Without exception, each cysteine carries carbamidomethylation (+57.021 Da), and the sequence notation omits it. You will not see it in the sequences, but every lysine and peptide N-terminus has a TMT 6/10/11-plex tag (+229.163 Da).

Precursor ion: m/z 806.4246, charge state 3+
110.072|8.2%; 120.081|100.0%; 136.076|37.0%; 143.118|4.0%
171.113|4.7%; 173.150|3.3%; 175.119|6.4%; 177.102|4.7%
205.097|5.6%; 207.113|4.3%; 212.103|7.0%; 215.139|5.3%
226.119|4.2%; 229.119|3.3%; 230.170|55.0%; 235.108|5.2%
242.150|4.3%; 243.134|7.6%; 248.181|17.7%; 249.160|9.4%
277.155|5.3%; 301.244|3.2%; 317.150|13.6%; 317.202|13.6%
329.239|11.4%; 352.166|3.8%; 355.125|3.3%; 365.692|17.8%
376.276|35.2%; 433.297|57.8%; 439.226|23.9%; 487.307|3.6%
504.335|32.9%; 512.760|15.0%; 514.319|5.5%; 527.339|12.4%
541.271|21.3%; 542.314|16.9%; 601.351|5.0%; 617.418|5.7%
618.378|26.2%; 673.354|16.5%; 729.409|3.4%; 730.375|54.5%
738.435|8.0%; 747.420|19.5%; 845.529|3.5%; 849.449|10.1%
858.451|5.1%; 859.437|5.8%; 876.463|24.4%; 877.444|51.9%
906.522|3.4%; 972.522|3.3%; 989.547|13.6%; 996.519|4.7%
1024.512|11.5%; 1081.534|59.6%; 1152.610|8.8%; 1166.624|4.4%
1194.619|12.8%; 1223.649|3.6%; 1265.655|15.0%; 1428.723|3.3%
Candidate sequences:
- SPGAMGFFGLAYLEENAGK [firm, 99%]
Molecular formula: C105[13C]8H171N23[15N]2O31S | Monoisotopic mass: 2416.2503 Da | Precursor mass error: +0.7 ppm | Matched intensity: 81% | Protein match: Phosphate-binding protein (Synpcc7942_2444, Q31KE5) | Precursor neutral mass: 2416.252 Da | Stretches of unproven order: P2-A4
Peak annotations: 376.28 (y1) | 433.30 (y2) | 504.34 (y3) | 618.38 (y4) | 747.42 (y5) | 876.46 (y6) | 989.55 (y7) | 1152.61 (y8) | 1223.65 (y9) | 317.20 (b1) | 542.31 (b4) | 673.35 (b5) | 730.38 (b6) | 877.44 (b7) | 1024.51 (b8) | 1081.53 (b9) | 1194.62 (b10) | 1265.66 (b11) | 1428.72 (b12) | 487.31 (y3-NH3) | 601.35 (y4-NH3) | 729.41 (y5-H2O) | 858.45 (y6-H2O) | 972.52 (y7-NH3) | 859.44 (b7-H2O) | 514.32 (a4) | 849.45 (a7) | 996.52 (a8) | 1166.62 (a10) | 143.12 (int(GL-CO)) | 171.11 (int(GL)) | 177.10 (int(GF-CO)) | 205.10 (int(GF)) | 207.11 (int(AY-CO)) | 215.14 (int(LE-CO)) | 226.12 (int(PGA)) | 235.11 (int(AY)) | 242.15 (int(GLA)) | 243.13 (int(LE)) | 249.16 (int(YL-CO)) | 277.16 (int(YL)) | 352.17 (int(GFF)) | 120.08 (imm. F) | 136.08 (imm. Y) | 230.17 (intact tag)

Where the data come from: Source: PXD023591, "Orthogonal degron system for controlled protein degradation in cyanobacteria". The material is from Synechococcus elongatus PCC 7942 = FACHB-805. Sample conditions: strain: PCC 7942; method: TMT labelling, nanoLC-MS/MS Q Exactive HF-X, HCD DDA; mixed conditions: uninduced, 2 h induced, 4 h induced degron system (3 replicates each). Digestion was done with trypsin.